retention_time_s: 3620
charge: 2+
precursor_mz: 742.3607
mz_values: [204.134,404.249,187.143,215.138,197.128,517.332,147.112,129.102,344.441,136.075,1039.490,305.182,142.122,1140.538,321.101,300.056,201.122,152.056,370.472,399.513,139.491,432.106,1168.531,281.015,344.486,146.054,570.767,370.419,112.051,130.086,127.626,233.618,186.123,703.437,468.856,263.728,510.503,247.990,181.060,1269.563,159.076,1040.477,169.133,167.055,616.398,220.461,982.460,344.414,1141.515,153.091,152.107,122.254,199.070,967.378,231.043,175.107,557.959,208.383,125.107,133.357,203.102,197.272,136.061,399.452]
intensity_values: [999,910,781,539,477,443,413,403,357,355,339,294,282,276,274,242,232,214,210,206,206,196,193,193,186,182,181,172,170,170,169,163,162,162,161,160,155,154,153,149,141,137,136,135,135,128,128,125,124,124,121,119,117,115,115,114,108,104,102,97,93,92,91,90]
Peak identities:
y2	204.134
y4	404.249
a2	187.143
b2	215.138
b2-H2O	197.128
y5	517.332
y1	147.112
y1-H2O	129.102
y3	305.182
y9	1168.531
y1-NH3	130.086
y2-H2O	186.123
y7	703.437
y10	1269.563
y6	616.398
b7	967.378
Leading candidate: LTTGC[+305.0682]SVIVTGK
Match probability: 85%
Other contenders: something else (15%)
Modifications: glutathionylation on C5; Monoisotopic mass: 1482.7058 Da; Mass error: +0.7 ppm; Intensity explained: 44%; Backbone bonds with an ion: 9 of 11; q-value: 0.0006; Protein: Asparagine--tRNA ligase (asnS, P58694); Protein positions: 68-79; Observed mass: 1482.707 Da; Order taken from the database: L1-T2, G4-C5

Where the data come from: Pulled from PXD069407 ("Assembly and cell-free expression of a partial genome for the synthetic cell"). Sample conditions: material: cell-free expression reaction (PURE system); time: 16 h at 37 °C; extract: tryptic digest. Digestion was done with trypsin. These spectra were measured on Q Exactive.